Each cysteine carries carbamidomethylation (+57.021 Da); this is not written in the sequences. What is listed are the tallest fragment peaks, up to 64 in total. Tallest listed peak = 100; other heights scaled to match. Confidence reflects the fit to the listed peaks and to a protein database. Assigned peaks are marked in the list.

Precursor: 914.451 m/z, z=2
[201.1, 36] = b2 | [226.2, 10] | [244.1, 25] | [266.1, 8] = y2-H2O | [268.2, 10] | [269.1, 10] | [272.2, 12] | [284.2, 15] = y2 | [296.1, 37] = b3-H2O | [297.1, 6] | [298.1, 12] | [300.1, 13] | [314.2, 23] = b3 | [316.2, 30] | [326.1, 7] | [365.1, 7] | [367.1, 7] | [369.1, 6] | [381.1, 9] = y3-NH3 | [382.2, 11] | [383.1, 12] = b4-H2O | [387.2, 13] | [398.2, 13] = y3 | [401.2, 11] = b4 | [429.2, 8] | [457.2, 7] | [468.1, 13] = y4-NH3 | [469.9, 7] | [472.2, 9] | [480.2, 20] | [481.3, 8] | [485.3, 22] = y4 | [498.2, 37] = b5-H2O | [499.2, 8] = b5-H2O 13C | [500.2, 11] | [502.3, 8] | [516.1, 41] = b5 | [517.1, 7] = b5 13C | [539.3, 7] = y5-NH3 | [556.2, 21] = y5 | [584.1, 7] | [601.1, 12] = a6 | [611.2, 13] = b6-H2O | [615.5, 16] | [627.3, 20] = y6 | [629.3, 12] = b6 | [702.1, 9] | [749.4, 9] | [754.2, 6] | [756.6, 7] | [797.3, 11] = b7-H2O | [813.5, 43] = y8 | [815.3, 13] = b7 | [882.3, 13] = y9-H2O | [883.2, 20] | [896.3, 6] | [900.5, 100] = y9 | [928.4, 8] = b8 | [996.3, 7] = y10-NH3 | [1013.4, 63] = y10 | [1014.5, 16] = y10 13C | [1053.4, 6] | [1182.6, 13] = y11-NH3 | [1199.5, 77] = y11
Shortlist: {"EALSDIWLSGEAASNHK": "near certain, 99%"}
Chemical formula: C79H122N22O28
Share of listed intensity explained: 69%
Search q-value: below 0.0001
From protein: Asparagine synthetase [glutamine-hydrolyzing] 2 (asnH, P42113)
Protein's organism: Bacillus subtilis
Precursor neutral mass: 1826.887 Da
Residues the ladder does not order: E1-A2, G10-E11, H16-K17

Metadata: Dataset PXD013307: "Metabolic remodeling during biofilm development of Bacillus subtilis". This sample is of Bacillus subtilis subsp. subtilis NCIB 3610 = ATCC 6051 = DSM 10 origin. Sample conditions: strain: NCIB 3610; material: pellicle biofilm cells; time: 32 h. Digested with trypsin. Ion dissociation was performed by HCD. Fragment m/z values are accurate only to about 0.5.